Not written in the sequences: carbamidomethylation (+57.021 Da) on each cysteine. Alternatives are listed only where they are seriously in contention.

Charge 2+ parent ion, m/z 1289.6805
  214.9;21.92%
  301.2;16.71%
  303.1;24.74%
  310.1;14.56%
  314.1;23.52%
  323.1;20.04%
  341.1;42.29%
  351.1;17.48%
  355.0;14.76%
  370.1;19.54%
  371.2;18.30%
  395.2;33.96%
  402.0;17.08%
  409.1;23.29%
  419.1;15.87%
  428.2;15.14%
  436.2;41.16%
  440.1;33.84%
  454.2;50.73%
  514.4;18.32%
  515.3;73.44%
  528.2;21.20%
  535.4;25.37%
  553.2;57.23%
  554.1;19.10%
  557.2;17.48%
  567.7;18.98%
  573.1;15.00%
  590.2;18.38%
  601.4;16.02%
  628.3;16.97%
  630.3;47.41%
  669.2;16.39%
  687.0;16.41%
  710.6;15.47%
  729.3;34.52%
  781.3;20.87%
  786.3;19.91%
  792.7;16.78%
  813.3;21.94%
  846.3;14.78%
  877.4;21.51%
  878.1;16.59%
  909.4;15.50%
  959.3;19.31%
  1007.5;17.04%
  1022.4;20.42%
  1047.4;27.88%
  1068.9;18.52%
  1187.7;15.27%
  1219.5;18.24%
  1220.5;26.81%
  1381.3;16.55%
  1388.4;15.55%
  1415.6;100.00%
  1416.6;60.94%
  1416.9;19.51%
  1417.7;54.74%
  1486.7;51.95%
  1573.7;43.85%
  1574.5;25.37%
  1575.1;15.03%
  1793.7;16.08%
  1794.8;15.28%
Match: GSLTLVVDGYSAPVTAGNFVDLVQR - 0.90
Modifications: none; Molecular formula: C115H184N30O37; Intensity explained: 42%; Bond coverage: 11 of 24; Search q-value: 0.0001; Protein match: peptidylprolyl isomerase (Tery_1312, Q116D7); Residues: 200-224; Organism: Trichodesmium erythraeum; Residues whose order the peaks leave open: G1-D8, G9-Y10, P13-V14, T15-A16, G17-F19, Q24-R25
Matched peaks:
mz,ion
303.1,y2
341.1,b4-18
402.0,y3
454.2,b5-18
515.3,y4
553.2,b6-18
554.1,b6-18 M+1
630.3,y5
729.3,y6
1047.4,y9
1219.5,y11
1415.6,y13
1416.6,y13 M+1
1486.7,y14
1573.7,y15
1793.7,y17
1794.8,y17 M+1

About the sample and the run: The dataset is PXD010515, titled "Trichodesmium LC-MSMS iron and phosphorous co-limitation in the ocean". The sample was sourced from Trichodesmium erythraeum IMS101. The peptides result from digestion with trypsin. Data were collected on Orbitrap Fusion. Fragment tolerance: 0.5 m/z.